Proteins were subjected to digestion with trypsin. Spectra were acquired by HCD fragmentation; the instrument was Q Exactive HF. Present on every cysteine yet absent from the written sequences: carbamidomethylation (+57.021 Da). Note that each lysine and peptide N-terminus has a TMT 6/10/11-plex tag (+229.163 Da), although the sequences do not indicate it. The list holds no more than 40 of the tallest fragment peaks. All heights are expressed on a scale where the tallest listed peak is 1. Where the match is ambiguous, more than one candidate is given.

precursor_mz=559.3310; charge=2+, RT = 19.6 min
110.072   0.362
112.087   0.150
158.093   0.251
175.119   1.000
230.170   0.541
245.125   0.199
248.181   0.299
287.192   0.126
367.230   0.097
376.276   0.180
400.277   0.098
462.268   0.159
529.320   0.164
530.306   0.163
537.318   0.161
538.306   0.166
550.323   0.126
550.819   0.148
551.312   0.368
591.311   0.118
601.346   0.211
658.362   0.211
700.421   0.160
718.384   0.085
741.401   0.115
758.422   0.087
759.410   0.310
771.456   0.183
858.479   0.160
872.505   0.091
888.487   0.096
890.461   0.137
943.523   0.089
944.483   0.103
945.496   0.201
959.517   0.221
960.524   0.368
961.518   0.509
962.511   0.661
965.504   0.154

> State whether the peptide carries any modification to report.
The answer is no.

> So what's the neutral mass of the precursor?
1116.647 Da, from (m/z − 1.00728) × 2.

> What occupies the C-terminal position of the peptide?
R = arginine.

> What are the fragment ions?
175.119 [y1+], 230.170 [intact tag], 158.093 [y1-NH3+], 601.346 [b4+], 771.456 [b6+], 700.421 [b5+], 112.087 [immonium R-NH3], 550.819 [parent-NH3++], 550.323 [parent-H2O++], 287.192 [b1+], 400.277 [b2+], 872.505 [b7+], 718.384 [y7+]

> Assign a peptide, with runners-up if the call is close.
GLNSVATAR [99%]

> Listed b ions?
b1, b2, b4, b5, b6 and b7.

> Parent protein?
Epoxide hydrolase 1 (Ephx1, P07687), residues 198 to 206.